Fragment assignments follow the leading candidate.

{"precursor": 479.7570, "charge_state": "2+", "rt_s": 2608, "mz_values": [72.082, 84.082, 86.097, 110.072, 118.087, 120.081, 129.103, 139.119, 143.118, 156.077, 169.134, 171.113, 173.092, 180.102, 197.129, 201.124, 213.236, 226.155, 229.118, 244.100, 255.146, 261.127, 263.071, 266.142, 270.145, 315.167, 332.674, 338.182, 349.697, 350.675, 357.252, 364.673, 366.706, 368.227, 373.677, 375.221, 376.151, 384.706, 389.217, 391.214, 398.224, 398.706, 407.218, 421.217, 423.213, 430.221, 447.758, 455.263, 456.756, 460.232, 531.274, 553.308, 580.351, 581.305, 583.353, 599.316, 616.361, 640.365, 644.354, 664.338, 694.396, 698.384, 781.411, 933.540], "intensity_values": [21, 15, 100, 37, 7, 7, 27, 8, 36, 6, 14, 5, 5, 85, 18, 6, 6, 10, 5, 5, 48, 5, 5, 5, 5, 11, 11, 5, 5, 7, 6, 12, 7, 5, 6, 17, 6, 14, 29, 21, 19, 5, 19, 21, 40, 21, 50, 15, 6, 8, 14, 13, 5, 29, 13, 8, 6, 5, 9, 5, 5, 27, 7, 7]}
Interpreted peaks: 118.09 y1 +V; 255.15 y2 +H; 368.23 y3 +L; 455.26 y4 +S; 583.35 y5 +K; 698.38 y6 +D; 349.70 y6(2+); 423.21 y7(2+) +M[Oxidation]; 261.13 b2 +LM[Oxidation]; 376.15 b3 +D; 421.22 b7(2+); 391.21 y7-CH4SO(2+); 197.13 b2-CH4SO; 640.37 b6-CH4SO; 447.76 prec-CH4SO(2+); 338.18 int(SLH); 72.08 V immonium; 84.08 K-NH3 immonium; 86.10 L/I immonium; 110.07 H immonium
Candidate: LM[Oxidation]DKSLHV
How sure: 99%
Modifications: oxidation on M2
Chemical formula: C41H71N11O13S
Intensity explained: 46%
Cleavages seen: 7 of 7
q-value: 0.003
Organism: Homo sapiens
Observed mass: 957.499 Da
Residues whose order the peaks leave open: none

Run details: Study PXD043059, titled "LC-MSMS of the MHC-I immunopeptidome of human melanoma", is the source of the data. Biological source: Homo sapiens. Sample conditions: extract: MHC class I immunoprecipitated peptides. The experiment did not involve protease digestion of the sample. Instrument used: orbitrap.